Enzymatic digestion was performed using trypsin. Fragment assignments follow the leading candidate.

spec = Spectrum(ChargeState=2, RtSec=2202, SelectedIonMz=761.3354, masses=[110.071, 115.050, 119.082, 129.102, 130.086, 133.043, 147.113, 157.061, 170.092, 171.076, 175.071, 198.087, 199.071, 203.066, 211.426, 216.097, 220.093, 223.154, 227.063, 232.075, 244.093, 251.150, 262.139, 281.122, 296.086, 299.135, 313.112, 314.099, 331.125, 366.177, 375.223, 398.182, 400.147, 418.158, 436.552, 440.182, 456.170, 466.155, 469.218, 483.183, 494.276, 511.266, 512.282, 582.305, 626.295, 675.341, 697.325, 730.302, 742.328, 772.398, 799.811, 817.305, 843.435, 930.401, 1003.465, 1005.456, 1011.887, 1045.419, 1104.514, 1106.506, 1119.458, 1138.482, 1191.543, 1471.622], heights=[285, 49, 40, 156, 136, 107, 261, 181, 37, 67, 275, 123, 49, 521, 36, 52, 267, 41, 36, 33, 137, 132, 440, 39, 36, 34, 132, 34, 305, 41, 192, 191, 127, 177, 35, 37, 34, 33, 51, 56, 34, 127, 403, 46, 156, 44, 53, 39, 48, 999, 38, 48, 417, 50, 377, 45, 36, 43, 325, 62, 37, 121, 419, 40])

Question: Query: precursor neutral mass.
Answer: 1520.656 Da [(m/z − 1.00728) × 2].

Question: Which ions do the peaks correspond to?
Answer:
y6	772.398
b2	203.066
y2	262.139
y10	1191.543
y7	843.435
y4	512.282
y8	1003.465
y9	1104.514
b3	331.125
immonium H	110.071
a2	175.071
y1	147.113
y3	375.223
internal PYH	398.182
b4	418.158
internal PYHID	626.295
y1-18	129.102
internal DQ	244.093
y1-17	130.086
b3-18	313.112
internal HI	251.150
b4-18	400.147
internal PYHI	511.266
internal QS-18	198.087
immonium C(cam)	133.043
internal QS	216.097
internal APYH	469.218
y5	675.341
internal HI-28	223.154
internal HID	366.177
b3-17	314.099
y4-18	494.276
internal C(cam)A	232.075

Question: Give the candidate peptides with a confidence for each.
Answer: SDQSTC(cam)APYHIDK, 0.99